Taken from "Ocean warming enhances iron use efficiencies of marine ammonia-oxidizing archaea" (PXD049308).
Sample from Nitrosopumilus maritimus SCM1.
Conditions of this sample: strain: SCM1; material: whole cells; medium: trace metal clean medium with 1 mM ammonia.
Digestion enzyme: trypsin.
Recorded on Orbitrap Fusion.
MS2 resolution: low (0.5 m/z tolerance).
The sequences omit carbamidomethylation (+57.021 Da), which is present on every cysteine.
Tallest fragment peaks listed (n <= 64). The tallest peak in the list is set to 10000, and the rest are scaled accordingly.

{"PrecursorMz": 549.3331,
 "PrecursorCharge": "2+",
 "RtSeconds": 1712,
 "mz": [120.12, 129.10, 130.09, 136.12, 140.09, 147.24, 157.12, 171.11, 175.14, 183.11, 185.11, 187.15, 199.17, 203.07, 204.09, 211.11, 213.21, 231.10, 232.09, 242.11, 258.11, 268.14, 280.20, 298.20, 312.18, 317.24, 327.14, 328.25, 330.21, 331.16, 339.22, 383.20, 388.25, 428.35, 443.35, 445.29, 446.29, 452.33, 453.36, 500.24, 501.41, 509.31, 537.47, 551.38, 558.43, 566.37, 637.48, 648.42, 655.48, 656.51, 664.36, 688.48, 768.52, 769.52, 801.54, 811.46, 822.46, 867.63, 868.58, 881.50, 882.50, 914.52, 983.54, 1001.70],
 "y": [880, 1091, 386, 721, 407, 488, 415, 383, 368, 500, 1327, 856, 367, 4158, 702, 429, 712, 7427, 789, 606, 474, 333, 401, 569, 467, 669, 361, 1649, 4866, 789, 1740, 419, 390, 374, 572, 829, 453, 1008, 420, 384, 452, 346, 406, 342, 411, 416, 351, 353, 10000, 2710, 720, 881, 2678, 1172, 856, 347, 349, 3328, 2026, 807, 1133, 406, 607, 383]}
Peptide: TEVLPIQLGK (almost certain, 99%)
Mods: none | Chemical formula: C50H88N12O15 | Calculated mass: 1096.6492 Da | Bonds covered: 7 of 9 | Neutral mass: 1096.652 Da
Identified fragments: 129.10: y1-H2O; 147.24: y1; 187.15: y2-NH3; 203.07: a2; 213.21: b2-H2O; 231.10: b2; 312.18: b3-H2O; 317.24: y3; 328.25: y6^2+; 330.21: b3; 428.35: y4-NH3; 443.35: b4; 445.29: y4; 558.43: y5; 655.48: y6; 656.51: y6 13C; 768.52: y7; 769.52: y7 13C; 867.63: y8; 868.58: y8 13C